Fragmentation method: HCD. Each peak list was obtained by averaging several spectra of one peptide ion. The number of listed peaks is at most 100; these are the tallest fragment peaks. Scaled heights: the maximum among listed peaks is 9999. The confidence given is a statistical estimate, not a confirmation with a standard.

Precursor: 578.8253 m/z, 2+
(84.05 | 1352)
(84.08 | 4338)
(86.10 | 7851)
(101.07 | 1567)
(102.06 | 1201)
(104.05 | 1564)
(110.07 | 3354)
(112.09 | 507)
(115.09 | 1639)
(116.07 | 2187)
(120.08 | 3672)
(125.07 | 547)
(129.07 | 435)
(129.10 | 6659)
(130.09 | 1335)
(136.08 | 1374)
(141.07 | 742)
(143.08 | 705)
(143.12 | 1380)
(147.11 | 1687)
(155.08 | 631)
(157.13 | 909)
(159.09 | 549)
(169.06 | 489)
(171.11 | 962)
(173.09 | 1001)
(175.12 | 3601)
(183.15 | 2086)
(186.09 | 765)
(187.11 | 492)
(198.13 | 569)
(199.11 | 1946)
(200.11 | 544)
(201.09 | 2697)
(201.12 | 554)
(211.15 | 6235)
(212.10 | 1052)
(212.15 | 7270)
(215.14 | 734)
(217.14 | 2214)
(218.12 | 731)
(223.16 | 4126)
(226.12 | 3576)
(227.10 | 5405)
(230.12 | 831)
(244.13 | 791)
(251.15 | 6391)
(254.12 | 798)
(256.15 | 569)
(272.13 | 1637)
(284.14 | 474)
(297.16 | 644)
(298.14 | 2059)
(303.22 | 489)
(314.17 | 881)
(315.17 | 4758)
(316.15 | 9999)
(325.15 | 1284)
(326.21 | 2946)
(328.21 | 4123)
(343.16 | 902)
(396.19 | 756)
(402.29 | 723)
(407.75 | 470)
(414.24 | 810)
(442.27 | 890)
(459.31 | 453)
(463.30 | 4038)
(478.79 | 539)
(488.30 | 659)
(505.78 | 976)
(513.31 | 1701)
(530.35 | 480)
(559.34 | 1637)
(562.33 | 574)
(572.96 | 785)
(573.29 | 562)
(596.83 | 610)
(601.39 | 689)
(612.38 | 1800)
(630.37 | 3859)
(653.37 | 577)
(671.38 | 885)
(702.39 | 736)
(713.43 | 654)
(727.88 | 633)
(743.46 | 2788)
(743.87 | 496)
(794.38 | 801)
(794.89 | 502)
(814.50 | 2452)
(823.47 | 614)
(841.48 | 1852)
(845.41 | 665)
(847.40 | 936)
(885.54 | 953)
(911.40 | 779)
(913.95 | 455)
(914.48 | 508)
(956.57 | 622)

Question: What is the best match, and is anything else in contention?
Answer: EAAAALAAANKR (confidence 0.99)

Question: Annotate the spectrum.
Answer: 84.05 = imm E-H2O, 84.08 = imm K-NH3, 86.10 = imm L/I, 102.06 = a1, 112.09 = imm R-NH3, 173.09 = a2, 175.12 = y1, 201.09 = b2, 244.13 = a3, 254.12 = b3-H2O, 272.13 = b3, 303.22 = y2, 315.17 = a4, 325.15 = b4-H2O, 343.16 = b4, 396.19 = b5-H2O, 407.75 = y8(2+), 478.79 = y10(2+), 488.30 = y4, 559.34 = y5, 630.37 = y6, 743.46 = y7, 814.50 = y8, 885.54 = y9, 956.57 = y10

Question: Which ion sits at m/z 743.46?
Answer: m/z 743.46 corresponds to y7, i.e. the last 7 residues (LAAANKR), charge 1+.

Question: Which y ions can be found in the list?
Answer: y1, y2, y4, y5, y6, y7, y8, y9 and y10.

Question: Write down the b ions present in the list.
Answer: b2, b3 and b4.